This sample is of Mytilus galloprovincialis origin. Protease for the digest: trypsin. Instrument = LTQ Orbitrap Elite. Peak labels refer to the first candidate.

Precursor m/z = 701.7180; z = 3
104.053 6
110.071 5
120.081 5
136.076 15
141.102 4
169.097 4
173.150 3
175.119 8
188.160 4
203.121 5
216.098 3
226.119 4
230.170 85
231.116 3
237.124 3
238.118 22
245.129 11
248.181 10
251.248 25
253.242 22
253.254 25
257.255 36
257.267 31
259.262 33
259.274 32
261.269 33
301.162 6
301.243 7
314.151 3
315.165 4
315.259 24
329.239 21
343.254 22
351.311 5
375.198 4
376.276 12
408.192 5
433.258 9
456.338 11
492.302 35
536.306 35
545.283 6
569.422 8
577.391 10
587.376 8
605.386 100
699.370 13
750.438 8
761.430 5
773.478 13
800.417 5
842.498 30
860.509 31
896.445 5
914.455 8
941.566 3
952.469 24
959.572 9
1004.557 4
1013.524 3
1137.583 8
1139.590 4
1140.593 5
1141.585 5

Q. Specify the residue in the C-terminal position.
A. Lysine, i.e. K.

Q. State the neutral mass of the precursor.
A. In daltons, 2102.132, from (m/z − 1.00728) × 3.

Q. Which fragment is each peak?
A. 104.053: immonium M | 136.076: immonium Y | 230.170: cleaved tag | 301.243: a1 | 315.165: VNT internal | 329.239: b1 | 376.276: y1 | 492.302: b2 | 536.306: y2 | 577.391: a3 | 587.376: b3-H2O | 605.386: b3 | 699.370: y3 | 773.478: b5 | 800.417: y4 | 842.498: b6-H2O | 860.509: b6 | 896.445: y5-H2O | 914.455: y5 | 941.566: b7-H2O | 959.572: b7 | 1013.524: y6

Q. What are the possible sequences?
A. [+229.1629]-VYLPASVMVNTYC[+57.0215]K[+229.1629]
How sure: 0.99